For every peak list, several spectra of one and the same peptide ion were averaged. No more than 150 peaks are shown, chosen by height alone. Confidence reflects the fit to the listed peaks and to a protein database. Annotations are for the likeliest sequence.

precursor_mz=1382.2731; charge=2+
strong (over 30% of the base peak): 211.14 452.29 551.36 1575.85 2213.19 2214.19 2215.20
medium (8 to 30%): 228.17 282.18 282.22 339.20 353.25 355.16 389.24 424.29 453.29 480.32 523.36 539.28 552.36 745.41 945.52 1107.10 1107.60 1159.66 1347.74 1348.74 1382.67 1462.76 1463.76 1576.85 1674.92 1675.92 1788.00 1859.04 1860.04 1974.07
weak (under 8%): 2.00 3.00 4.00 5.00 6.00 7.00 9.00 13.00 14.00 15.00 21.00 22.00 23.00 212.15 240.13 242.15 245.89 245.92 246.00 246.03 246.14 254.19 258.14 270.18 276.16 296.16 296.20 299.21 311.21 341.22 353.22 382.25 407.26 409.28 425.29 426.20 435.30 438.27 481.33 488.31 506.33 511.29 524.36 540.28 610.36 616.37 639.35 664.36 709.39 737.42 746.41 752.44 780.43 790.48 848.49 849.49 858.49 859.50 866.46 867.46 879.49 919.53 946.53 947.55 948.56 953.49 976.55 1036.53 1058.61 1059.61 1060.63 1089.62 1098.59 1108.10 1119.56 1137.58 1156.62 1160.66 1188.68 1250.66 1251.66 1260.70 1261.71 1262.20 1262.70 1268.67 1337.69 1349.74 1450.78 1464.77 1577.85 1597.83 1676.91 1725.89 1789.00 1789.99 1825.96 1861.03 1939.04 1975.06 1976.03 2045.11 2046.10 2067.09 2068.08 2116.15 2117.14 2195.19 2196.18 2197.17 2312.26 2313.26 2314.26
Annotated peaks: 211.14 -> PL internal, 212.15 -> PL internal iso1, 240.13 -> PAA internal, 242.15 -> b(3), 258.14 -> y(2)-H2O, 276.16 -> y(2), 282.18 -> APL internal, 311.21 -> a(4), 339.20 -> b(4), 341.22 -> QVI internal, 355.16 -> PAAD internal, 389.24 -> y(3), 407.26 -> PLVP internal, 424.29 -> a(5), 425.29 -> a(5) iso1, 426.20 -> PAADA internal, 452.29 -> b(5), 453.29 -> b(5) iso1, 488.31 -> y(4), 523.36 -> a(6), 524.36 -> a(6) iso1, 539.28 -> PAADAL internal, 540.28 -> PAADAL internal iso1, 551.36 -> b(6), 552.36 -> b(6) iso1, 616.37 -> y(5), 745.41 -> y(6), 746.41 -> y(6) iso1, 790.48 -> b(9), 858.49 -> y(7), 859.50 -> y(7) iso1, 945.52 -> y(8), 946.53 -> y(8) iso1, 948.56 -> a(11), 976.55 -> b(11), 1058.61 -> y(9), 1059.61 -> y(9) iso1, 1089.62 -> b(12), 1098.59 -> y(21)-NH3++, 1107.10 -> y(21)++, 1107.60 -> y(21)++ iso1, 1108.10 -> y(21)++ iso2, 1159.66 -> y(10), 1160.66 -> y(10) iso1, 1260.70 -> y(11), 1261.71 -> y(24)++, 1262.20 -> y(24)++ iso1, 1262.70 -> y(24)++ iso2, 1347.74 -> y(12), 1348.74 -> y(12) iso1, 1349.74 -> y(12) iso2, 1462.76 -> y(13), 1463.76 -> y(13) iso1, 1464.77 -> y(13) iso2, 1575.85 -> y(14), 1576.85 -> y(14) iso1, 1577.85 -> y(14) iso2, 1674.92 -> y(15), 1675.92 -> y(15) iso1, 1676.91 -> y(15) iso2, 1788.00 -> y(16), 1789.00 -> y(16) iso1, 1789.99 -> y(16) iso2, 1859.04 -> y(17), 1860.04 -> y(17) iso1, 1861.03 -> y(17) iso2, 1974.07 -> y(18), 1975.06 -> y(18) iso1, 2045.11 -> y(19), 2046.10 -> y(19) iso1, 2116.15 -> y(20), 2117.14 -> y(20) iso1, 2195.19 -> y(21)-H2O, 2196.18 -> y(21)-H2O iso1, 2197.17 -> y(21)-H2O iso2, 2213.19 -> y(21), 2214.19 -> y(21) iso1, 2215.20 -> y(21) iso2, 2312.26 -> y(22), 2313.26 -> y(22) iso1, 2314.26 -> y(22) iso2
Rank 1: AVAPLVPAADALVLDSTTLSIEQVIEK (99%)
Formula: C124H211N29O41; Calculated monoisotopic mass: 2762.5317 Da; Share of listed intensity explained: 81%; Protein match: Cytidylate kinase (cmk, P0A6I0); Protein's organism: Escherichia coli

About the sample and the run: The origin of the sample is Escherichia coli. Which fragmentation method? HCD.